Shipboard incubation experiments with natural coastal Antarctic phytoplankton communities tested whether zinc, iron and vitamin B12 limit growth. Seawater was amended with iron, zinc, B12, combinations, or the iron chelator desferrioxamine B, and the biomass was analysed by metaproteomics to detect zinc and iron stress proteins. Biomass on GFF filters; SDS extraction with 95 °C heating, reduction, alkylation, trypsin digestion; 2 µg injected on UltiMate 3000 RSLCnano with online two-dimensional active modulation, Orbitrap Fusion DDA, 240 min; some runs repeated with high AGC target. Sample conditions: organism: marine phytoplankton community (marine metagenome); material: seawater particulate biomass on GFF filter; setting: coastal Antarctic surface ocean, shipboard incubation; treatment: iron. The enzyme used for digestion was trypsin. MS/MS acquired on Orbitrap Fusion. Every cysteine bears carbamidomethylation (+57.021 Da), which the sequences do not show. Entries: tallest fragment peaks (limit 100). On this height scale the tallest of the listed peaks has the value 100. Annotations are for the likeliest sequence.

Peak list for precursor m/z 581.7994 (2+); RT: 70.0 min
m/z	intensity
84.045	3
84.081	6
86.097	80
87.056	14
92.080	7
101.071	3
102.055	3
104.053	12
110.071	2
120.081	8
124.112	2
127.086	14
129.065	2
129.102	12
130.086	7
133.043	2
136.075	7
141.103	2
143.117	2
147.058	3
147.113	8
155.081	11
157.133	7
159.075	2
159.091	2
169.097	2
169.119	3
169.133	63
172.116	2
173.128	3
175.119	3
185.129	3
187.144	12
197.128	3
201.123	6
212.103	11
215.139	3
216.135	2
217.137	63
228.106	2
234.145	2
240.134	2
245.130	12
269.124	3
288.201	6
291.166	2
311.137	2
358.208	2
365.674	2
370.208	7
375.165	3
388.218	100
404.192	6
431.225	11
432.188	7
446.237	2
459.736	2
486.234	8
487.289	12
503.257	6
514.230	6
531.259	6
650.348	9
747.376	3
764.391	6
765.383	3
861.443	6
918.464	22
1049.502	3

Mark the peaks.
mz,ion
147.113,y1
234.145,y2
291.166,y3
388.218,y4
487.289,y5
650.348,y6
764.391,y7
861.443,y8
431.225,y8++
918.464,y9
459.736,y9++
1049.502,y10
245.130,b2
129.102,y1-H2O
130.086,y1-NH3
216.135,y2-H2O
370.208,y4-H2O
217.137,a2
127.086,int(GP-CO)
155.081,int(GP)
169.133,int(VP-CO)
197.128,int(VP)
212.103,int(PN)
269.124,int(GPN)
375.165,int(PNY)
432.188,int(GPNY)
84.081,imm. K-NH3
86.097,imm. L/I
87.056,imm. N
104.053,imm. M
136.075,imm. Y

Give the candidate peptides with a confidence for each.
IMGPNYVPGSK
Estimated probability: 99%
Other contenders: none close

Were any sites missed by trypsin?
Zero missed sites.

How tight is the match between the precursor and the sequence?
The computed m/z is 581.7999; the error is therefore -0.8 ppm.

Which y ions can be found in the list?
y1, y2, y3, y4, y5, y6, y7, y8, y9 and y10.

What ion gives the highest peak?
The peak at m/z 388.218 is assigned to y4, which represents the last 4 residues (PGSK), charge 1+.